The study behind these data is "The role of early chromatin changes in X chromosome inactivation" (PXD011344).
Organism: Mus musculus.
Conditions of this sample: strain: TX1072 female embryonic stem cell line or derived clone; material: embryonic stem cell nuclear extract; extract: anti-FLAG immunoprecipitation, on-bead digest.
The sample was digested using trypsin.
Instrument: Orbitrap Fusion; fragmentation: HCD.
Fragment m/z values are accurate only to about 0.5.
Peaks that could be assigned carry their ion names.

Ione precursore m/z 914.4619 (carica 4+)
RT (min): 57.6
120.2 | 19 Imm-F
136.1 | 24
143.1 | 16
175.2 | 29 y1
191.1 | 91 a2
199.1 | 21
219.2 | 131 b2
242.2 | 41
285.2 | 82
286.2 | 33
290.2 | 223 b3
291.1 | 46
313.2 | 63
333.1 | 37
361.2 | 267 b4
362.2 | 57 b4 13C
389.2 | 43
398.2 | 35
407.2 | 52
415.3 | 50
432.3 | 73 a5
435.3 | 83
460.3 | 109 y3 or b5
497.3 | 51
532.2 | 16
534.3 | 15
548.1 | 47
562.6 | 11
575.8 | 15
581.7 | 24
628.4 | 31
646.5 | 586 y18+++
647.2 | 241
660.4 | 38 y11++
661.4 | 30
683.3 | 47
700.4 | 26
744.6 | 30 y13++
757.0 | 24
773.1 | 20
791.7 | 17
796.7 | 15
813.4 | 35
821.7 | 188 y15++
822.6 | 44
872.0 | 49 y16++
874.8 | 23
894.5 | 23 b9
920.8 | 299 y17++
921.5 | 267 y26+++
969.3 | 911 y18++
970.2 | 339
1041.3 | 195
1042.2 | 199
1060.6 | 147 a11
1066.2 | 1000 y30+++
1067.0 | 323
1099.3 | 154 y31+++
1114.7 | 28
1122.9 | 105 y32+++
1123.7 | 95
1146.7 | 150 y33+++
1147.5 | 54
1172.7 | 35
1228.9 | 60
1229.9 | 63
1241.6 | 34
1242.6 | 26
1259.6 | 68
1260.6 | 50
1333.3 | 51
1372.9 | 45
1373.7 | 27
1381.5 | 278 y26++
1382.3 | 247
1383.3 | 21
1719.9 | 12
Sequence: AFAAVPTVHPPENSATQPPTPGPAASPEQLSFRER
P(correct): 90%
Molecular formula: C162H248N46O51 | Calculated mass: 3653.8227 Da | Bond coverage: 12 of 34 | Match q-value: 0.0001 | Species: Mus musculus | Measured neutral mass: 3653.818 Da | Residues the ladder does not order: A1-F2, P6-H9, P10-Q17, P21-G22, P23-A24, A25-E34